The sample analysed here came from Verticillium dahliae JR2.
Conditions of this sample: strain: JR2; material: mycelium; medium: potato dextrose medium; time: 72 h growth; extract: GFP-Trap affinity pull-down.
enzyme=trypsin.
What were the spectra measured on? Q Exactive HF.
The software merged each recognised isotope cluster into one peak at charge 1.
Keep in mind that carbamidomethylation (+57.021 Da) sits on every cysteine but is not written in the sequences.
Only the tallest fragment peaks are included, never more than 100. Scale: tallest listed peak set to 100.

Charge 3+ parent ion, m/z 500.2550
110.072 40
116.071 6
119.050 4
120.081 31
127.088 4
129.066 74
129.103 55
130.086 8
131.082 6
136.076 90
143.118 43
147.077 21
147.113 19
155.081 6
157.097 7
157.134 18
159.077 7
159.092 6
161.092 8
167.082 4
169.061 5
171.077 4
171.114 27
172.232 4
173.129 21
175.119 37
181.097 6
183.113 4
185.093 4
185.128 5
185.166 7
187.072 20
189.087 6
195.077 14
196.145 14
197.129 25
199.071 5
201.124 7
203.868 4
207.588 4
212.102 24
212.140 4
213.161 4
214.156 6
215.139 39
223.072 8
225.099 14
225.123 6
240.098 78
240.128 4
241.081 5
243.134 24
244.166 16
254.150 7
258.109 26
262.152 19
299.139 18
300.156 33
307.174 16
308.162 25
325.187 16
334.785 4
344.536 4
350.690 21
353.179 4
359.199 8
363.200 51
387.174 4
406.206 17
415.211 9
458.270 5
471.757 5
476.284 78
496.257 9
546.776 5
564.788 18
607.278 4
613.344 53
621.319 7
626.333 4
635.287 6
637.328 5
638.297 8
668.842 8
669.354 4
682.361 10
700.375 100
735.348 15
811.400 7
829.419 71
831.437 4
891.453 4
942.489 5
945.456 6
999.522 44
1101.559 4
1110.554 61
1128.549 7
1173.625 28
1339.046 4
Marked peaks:
175.119: y1+ +R
262.152: y2+ +S
363.200: y3+ +T
476.284: y4+ +L
613.344: y5+ +H
307.174: y5++
700.375: y6+ +S
350.690: y6++
829.419: y7+ +E
415.211: y7++
471.757: y8++ +L
999.522: y9+ +G
564.788: y10++ +E
258.109: b2+ +EQ
458.270: y4-H2O+
682.361: y6-H2O+
811.400: y7-H2O+
406.206: y7-H2O++
1110.554: y10-H2O+
240.098: b2-H2O+
241.081: b2-NH3+
353.179: b3-H2O+
143.118: internal GL-CO
159.077: internal EG-CO
161.092: internal TS-CO
169.061: internal EG-H2O
171.077: internal TS-H2O
171.114: internal GL
187.072: internal EG
189.087: internal TS
197.129: internal LT-H2O
215.139: internal LT
225.099: internal SH
225.123: internal IE-H2O
243.134: internal IE
300.156: internal IEG
110.072: H immonium
Best hit: EQIEGLESHLTSR
Estimated confidence: 99%
Modifications: none; Elemental formula: C62H103N19O24; Monoisotopic mass: 1497.7423 Da; Species: Verticillium dahliae; Observed mass: 1497.743 Da